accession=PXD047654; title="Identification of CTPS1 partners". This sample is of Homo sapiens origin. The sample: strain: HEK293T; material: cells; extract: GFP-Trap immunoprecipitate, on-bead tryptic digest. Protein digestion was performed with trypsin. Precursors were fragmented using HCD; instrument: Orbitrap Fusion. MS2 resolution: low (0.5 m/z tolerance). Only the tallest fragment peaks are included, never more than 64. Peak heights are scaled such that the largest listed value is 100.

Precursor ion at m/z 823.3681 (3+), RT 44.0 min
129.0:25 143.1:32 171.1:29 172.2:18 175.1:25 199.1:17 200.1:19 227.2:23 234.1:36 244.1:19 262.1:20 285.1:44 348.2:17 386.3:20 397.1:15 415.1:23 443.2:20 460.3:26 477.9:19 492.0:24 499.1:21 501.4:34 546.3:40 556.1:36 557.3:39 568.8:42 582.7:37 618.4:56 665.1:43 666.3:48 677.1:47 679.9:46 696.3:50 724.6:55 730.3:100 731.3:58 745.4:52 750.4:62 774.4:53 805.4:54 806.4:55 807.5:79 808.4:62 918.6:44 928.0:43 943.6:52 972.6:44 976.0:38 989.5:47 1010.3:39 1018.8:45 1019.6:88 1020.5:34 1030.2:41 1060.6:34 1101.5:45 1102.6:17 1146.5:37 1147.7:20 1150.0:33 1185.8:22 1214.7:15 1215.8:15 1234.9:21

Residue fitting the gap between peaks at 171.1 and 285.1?
The spacing comes out at 114.0. That corresponds to asparagine (N), residue mass 114.0.

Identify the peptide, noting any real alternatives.
- VANFSNM[+15.9949]DEDDIELEPERNSK, 99%

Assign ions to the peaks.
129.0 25 y1-H2O
143.1 32 a2
171.1 29 b2
172.2 18 n/a
175.1 25 n/a
199.1 17 n/a
200.1 19 n/a
227.2 23 n/a
234.1 36 y2
244.1 19 n/a
262.1 20 n/a
285.1 44 b3
348.2 17 y3
386.3 20 n/a
397.1 15 n/a
415.1 23 b4-NH3
443.2 20 n/a
460.3 26 n/a
477.9 19 n/a
492.0 24 n/a
499.1 21 n/a
501.4 34 n/a
546.3 40 n/a
556.1 36 n/a
557.3 39 n/a
568.8 42 n/a
582.7 37 n/a
618.4 56 n/a
665.1 43 y11++
666.3 48 n/a
677.1 47 n/a
679.9 46 y17+++
696.3 50 n/a
724.6 55 n/a
730.3 100 y6
731.3 58 y6 isotope
745.4 52 n/a
750.4 62 n/a
774.4 53 n/a
805.4 54 b14++
806.4 55 n/a
807.5 79 n/a
808.4 62 n/a
918.6 44 y15++ or b16++
928.0 43 n/a
943.6 52 n/a
972.6 44 y8
976.0 38 n/a
989.5 47 n/a
1010.3 39 n/a
1018.8 45 y17++
1019.6 88 n/a
1020.5 34 n/a
1030.2 41 n/a
1060.6 34 n/a
1101.5 45 y9
1102.6 17 y9 isotope
1146.5 37 n/a
1147.7 20 n/a
1150.0 33 n/a
1185.8 22 n/a
1214.7 15 y10
1215.8 15 n/a
1234.9 21 n/a

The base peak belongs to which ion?
The m/z 730.3 peak is y6, meaning the last 6 residues (PERNSK), charge 1+.

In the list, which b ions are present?
b2, b3 and b14.